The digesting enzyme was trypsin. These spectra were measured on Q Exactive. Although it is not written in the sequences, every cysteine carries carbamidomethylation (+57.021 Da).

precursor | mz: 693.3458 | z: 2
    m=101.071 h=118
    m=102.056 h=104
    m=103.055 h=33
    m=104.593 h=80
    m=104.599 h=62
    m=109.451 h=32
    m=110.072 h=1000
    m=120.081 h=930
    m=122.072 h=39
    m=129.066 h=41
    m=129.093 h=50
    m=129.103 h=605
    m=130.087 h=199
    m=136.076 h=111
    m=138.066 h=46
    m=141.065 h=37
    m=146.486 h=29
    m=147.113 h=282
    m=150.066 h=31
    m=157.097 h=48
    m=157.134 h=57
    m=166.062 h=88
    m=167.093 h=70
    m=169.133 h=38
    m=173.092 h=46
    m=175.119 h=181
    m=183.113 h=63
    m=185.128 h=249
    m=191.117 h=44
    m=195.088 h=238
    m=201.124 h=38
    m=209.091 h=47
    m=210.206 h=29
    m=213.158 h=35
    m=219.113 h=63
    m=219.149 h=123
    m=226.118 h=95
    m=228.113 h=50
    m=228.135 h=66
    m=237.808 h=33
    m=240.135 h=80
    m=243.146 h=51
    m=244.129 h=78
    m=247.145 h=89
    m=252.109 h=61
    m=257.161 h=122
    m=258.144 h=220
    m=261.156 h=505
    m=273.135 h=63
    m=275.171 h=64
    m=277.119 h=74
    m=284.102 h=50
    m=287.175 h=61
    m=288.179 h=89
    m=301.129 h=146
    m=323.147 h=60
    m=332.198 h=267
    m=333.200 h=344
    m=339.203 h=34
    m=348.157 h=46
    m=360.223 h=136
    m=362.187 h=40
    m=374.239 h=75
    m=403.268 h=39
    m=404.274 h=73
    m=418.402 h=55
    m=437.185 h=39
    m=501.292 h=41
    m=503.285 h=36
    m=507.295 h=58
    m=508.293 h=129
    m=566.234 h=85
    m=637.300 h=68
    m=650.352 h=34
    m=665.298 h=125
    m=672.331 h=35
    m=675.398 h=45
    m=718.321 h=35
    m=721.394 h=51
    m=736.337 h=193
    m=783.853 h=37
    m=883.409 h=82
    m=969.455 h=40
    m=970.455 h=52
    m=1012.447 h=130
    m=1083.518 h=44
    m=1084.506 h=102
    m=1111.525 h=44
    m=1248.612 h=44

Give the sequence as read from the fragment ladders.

The precursor's neutral mass is 1384.677 Da, given m/z 693.3458 and charge 2+.

Stepping through the y ions from the C-terminus, beginning from water plus a proton (19.018):
y1 147.113: +128.095 = K
y2 275.171: +128.058 = Q
y3 374.239: +99.068 = V
y4 503.285: +129.046 = E
y5 650.352: +147.067 = F
y6 721.394: +71.042 = A
y? 1248.612: +527.218 = a gap, not read here
Spacing between the final y ion and MH+: 137.07 = H

b ladder from the N-terminus, baseline proton = 1.007:
b2 195.088: +194.081 = possibly G + H
b3 252.109: +57.021 = G
b4 323.147: +71.038 = A
b5 437.185: +114.038 = N
b6 566.234: +129.049 = E
b7 665.298: +99.064 = V
b8 736.337: +71.039 = A
b9 883.409: +147.072 = F
b10 1012.447: +129.038 = E
b11 1111.525: +99.078 = V
From the last b ion up to MH+ less water: 256.15 = possibly K + Q

The complement of y 1248.612 lies 57.01 from b 195.088: G

With a calculated mass of 1384.674 Da, HGGANEVAFEVQK is the matched peptide.

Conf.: confident, 99%
What each peak is:
imm. Q: 101.071
imm. E: 102.056
imm. H: 110.072
imm. F: 120.081
int GA: 129.066
y1-H2O: 129.103
y1-NH3: 130.087
y1: 147.113
a2: 167.093
int AF-CO: 191.117
b2: 195.088
int AF: 219.113
int VQ: 228.135
b3: 252.109
y2-H2O: 257.161
y2-NH3: 258.144
y2: 275.171
int FE: 277.119
b4: 323.147
int AFE: 348.157
y3: 374.239
b5: 437.185
y4: 503.285
b6: 566.234
y5: 650.352
b7: 665.298
b8-H2O: 718.321
y6: 721.394
b8: 736.337
b9: 883.409
b10: 1012.447
a11: 1083.518
b11: 1111.525
y12: 1248.612